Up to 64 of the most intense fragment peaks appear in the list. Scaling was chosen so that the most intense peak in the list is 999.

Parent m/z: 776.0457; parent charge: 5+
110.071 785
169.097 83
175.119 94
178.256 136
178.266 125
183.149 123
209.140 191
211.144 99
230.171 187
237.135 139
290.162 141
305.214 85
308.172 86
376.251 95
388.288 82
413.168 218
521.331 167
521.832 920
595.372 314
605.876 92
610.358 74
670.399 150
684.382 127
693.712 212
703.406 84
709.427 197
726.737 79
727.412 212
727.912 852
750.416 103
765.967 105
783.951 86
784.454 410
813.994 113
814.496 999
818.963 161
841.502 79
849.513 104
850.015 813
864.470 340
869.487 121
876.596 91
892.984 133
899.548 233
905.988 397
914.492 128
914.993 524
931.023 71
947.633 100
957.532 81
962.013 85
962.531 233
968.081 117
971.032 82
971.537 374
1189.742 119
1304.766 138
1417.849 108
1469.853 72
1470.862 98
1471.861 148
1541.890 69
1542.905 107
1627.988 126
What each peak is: y(1) 175.119; y(5) 876.596; y(6) 947.633; y(8) 1189.742; y(8)++ 595.372; y(9) 1304.766; y(10) 1417.849; y(10)++ 709.427; y(11)++ 765.967; y(12) 1627.988; y(12)++ 814.496; y(13)++ 850.015; y(14)++ 899.548; y(15)++ 968.081; b(1) 376.251; b(3) 610.358; b(4)++ 521.832; b(6)++ 605.876; b(7)++ 670.399; b(8)++ 727.912; b(9)++ 784.454; b(10)++ 864.470; b(11)++ 914.993; b(12)++ 971.537; b(13)+++ 693.712; b(14)+++ 726.737; b(15)+++ 750.416; y(13)-NH3++ 841.502; b(11)-H2O++ 905.988; b(12)-H2O++ 962.531; internal PA 169.097; internal PI-CO 183.149; internal HV-CO 209.140; internal PI 211.144; internal HV 237.135; internal HVA 308.172; internal PAED 413.168; immonium H 110.071; intact tag 305.214
Likeliest peptide: [+304.2071]-ASFK[+304.2071]PAEDLC[+57.0215]TLHVAPILDNQAVAVK[+304.2071]R
Posterior probability: 99%
Modifications: a TMTpro tag on the N-terminus, a TMTpro tag on K4, carbamidomethylation on C10 and a TMTpro tag on K26; Molecular formula: C155[13C]21H290N40[15N]6O48S; Monoisotopic mass: 3875.1913 Da; Explained intensity: 78%; Cleavages seen: 20 of 26; Source protein: Podocalyxin (Podxl, Q9R0M4); Species: Mus musculus

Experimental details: Origin (species): Mus musculus. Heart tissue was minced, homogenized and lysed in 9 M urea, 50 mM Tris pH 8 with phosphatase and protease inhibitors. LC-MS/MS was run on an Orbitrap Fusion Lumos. Sample conditions: material: heart. The protein sample was treated with trypsin for digestion. Measured on Orbitrap Fusion Lumos (HCD).